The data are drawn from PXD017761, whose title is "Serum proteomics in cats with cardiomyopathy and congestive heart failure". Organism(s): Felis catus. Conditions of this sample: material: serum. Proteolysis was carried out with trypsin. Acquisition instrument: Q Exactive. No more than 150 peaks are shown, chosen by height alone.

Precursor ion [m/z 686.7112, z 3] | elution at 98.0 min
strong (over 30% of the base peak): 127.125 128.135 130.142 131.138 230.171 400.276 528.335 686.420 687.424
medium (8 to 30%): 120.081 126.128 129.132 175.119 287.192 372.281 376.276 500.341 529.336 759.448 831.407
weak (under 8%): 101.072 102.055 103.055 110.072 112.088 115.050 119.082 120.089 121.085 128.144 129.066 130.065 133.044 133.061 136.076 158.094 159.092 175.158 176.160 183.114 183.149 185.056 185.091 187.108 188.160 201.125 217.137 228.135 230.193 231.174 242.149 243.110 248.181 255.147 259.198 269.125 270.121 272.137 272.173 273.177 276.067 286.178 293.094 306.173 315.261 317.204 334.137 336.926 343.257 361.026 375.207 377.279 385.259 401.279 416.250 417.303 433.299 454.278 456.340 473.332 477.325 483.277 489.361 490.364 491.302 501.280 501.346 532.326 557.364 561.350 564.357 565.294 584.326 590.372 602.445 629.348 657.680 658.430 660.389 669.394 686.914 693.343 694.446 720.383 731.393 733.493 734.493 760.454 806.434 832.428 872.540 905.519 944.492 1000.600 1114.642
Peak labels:
ion	m/z
y1 +R	175.12
y2 +P	272.17
y3 +L	385.26
y4 +F	532.33
y5 +Q	660.39
y6 +V	759.45
y7 +I	872.54
y8 +Q	1000.60
y9 +N	1114.64
b1 +[+229.1629]-S	317.20
b4 +PSQ	629.35
b6 +SD	831.41
b7 +I	944.49
y1-NH3	158.09
y2-NH3	255.15
b3-H2O	483.28
internal-VQF	375.21
imm. Q	101.07
imm. R-NH3	112.09
imm. F	120.08
intact tag	230.17
reporter	126.13
reporter	127.13
reporter	128.14
reporter	129.13
reporter	130.14
reporter	131.14
imm. F isotope	121.09
intact tag isotope	231.17
y2 isotope	273.18
y6 isotope	760.45
Proposed sequence: [+229.1629]-SPSQSDINQIVQFLPR
Confidence: 0.99
Other candidates: nothing close
PTMs: a TMT 6/10/11-plex tag on the N-terminus
Elemental formula: C88[13C]4H149N24[15N]O28
Intensity explained: 42%
Backbone bonds with an ion: 12 of 15
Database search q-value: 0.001
Organism: Felis catus
Measured neutral mass: 2057.112 Da